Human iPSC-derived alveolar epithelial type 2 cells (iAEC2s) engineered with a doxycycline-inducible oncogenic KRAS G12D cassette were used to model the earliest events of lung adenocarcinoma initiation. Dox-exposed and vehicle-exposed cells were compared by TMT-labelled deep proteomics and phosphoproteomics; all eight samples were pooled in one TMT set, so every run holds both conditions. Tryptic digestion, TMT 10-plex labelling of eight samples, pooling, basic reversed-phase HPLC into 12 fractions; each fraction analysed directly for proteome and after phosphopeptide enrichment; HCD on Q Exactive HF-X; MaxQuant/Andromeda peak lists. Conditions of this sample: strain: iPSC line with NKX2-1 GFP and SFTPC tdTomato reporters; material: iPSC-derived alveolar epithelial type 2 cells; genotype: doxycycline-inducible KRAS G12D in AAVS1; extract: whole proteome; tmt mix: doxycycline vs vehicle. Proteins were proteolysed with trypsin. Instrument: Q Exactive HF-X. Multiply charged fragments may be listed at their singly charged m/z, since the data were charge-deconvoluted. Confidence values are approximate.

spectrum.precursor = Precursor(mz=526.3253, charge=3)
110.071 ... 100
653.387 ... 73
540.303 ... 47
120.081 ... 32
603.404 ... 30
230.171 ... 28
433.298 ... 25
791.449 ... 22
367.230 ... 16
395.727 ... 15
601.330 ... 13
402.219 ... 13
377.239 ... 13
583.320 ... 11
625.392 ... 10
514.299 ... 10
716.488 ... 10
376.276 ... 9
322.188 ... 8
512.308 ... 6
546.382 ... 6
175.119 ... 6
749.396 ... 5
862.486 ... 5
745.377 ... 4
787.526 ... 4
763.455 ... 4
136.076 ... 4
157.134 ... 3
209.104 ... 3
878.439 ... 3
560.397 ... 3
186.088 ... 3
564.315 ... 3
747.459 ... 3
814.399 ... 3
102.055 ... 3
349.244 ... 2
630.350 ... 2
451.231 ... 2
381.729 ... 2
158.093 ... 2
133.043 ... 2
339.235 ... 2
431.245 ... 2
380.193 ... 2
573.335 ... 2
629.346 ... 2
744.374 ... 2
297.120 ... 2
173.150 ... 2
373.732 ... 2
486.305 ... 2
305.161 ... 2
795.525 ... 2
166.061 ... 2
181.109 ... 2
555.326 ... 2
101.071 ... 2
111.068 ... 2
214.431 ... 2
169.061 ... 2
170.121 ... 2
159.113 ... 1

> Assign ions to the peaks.
376.28 [y1] | 433.30 [y2] | 546.38 [y3] | 603.40 [y4] | 716.49 [y5] | 787.53 [y6] | 377.24 [b1] | 540.30 [b2] | 653.39 [b3] | 395.73 [b4^2+] | 431.25 [b5^2+] | 349.24 [a1] | 512.31 [a2] | 625.39 [a3] | 181.11 [int HA-CO] | 209.10 [int HA] | 322.19 [int IHA] | 110.07 [imm. H] | 120.08 [imm. F] | 136.08 [imm. Y] | 230.17 [whole tag]

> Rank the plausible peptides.
(tmt)-FYIHAIGIGK(tmt)
Probability correct: 0.99